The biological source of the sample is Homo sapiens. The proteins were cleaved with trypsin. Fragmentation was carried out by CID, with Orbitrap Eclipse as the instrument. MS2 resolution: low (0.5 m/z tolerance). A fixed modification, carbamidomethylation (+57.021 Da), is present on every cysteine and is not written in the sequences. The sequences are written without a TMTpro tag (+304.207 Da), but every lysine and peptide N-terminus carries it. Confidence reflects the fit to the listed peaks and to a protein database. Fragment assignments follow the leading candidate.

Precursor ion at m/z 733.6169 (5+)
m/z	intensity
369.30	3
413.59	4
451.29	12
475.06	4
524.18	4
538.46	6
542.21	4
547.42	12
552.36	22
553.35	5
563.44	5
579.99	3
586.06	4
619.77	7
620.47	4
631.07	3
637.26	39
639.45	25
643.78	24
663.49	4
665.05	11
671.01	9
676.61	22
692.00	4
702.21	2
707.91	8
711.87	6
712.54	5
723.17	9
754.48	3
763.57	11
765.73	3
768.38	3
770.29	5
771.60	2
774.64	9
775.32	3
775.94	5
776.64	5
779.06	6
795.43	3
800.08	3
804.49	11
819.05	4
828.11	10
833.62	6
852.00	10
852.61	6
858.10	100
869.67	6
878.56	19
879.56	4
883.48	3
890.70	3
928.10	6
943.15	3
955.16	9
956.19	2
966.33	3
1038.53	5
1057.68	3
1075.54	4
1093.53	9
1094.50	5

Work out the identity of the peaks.
y1 451.29, y2 552.36, y4 768.38, y5 883.48, y7 1093.53, y7(2+) 547.42, y8(2+) 763.57, y9(2+) 828.11, y10(2+) 878.56, y11(2+) 943.15, y13(2+) 1057.68, b6(2+) 676.61, b11(2+) 955.16, b14(3+) 858.10, y7-18 1075.54, y2 isotope 553.35, y7 isotope 1094.50

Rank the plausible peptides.
KPYQLIAQDNETEKPIDSETK
Probability: 0.99

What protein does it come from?
Excitatory amino acid transporter 1 (SLC1A3, P43003), residues 521 to 541.